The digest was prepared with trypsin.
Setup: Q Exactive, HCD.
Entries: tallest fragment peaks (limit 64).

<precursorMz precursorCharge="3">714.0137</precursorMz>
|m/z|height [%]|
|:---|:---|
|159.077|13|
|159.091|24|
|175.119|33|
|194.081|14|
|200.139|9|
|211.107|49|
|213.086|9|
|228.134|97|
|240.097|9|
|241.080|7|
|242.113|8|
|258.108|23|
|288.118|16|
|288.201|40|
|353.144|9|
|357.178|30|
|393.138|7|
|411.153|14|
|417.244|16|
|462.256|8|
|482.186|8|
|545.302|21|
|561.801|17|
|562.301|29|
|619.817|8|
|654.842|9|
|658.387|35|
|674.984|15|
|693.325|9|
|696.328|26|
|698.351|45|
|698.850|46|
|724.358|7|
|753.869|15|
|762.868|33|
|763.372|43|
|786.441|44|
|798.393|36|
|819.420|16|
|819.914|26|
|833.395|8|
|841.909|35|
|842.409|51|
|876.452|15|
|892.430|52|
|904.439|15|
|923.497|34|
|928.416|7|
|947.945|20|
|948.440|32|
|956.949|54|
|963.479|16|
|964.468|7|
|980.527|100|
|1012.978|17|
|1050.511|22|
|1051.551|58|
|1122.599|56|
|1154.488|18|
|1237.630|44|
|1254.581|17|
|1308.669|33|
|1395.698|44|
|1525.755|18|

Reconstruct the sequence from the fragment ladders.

A precursor at m/z 714.0137 with charge 3+ means a neutral mass of 2139.019 Da.

y ladder, starting at 19.018 for water plus a proton, read from the C-terminus:
y1 175.119: +156.101 = R
y2 288.201: +113.082 = L/I
y3 417.244: +129.043 = E
y4 545.302: +128.058 = Q
y5 658.387: +113.085 = L/I
y6 786.441: +128.054 = Q
y7 923.497: +137.056 = H
y8 980.527: +57.030 = G
y9 1051.551: +71.024 = A
y10 1122.599: +71.048 = A
y11 1237.630: +115.031 = D
y12 1308.669: +71.039 = A
y13 1395.698: +87.029 = S
From the last y ion to the intact peptide (MH+): 744.33 = a gap (residues unknown)

Starting from a proton (1.007), the b series reads from the N-terminus:
b2 228.134: +227.127 = a gap (could be A + R, or L/I + N, or Q + V, in either order)
b3 357.178: +129.044 = E

Joining the ladders at b 357.178 and y 1395.698: 388.16 = a gap (residues unknown)

These steps get as far as (227.127 Da)E(388.16 Da)SADAAGHQLQELR, leaving the gaps open. I and L are not distinguished.

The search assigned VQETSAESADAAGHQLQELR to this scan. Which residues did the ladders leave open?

227.127 Da is VQ, whose residues add up to 227.127.
388.16 Da is TSAE, whose residues add up to 388.159.
The whole peptide comes to 2139.019 Da, against 2139.019 measured.

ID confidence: 0.99
Fragment assignments: 175.12 is y1 +R | 288.20 is y2 +L | 417.24 is y3 +E | 545.30 is y4 +Q | 658.39 is y5 +L | 786.44 is y6 +Q | 923.50 is y7 +H | 462.26 is y7^2+ | 980.53 is y8 +G | 1051.55 is y9 +A | 1122.60 is y10 +A | 561.80 is y10^2+ | 1237.63 is y11 +D | 1308.67 is y12 +A | 654.84 is y12^2+ | 1395.70 is y13 +S | 698.35 is y13^2+ | 762.87 is y14^2+ +E | 798.39 is y15^2+ +A | 841.91 is y16^2+ +S | 892.43 is y17^2+ +T | 956.95 is y18^2+ +E | 228.13 is b2 +VQ | 357.18 is b3 +E | 753.87 is y14-H2O^2+ | 833.40 is y16-NH3^2+ | 947.95 is y18-H2O^2+ | 948.44 is y18-NH3^2+ | 211.11 is b2-NH3 | 200.14 is a2 | 159.08 is internal-SA | 240.10 is internal-QE-H2O | 258.11 is internal-QE | 288.12 is internal-SAE | 698.85 is y13^2+ M+1 | 763.37 is y14^2+ M+1 | 842.41 is y16^2+ M+1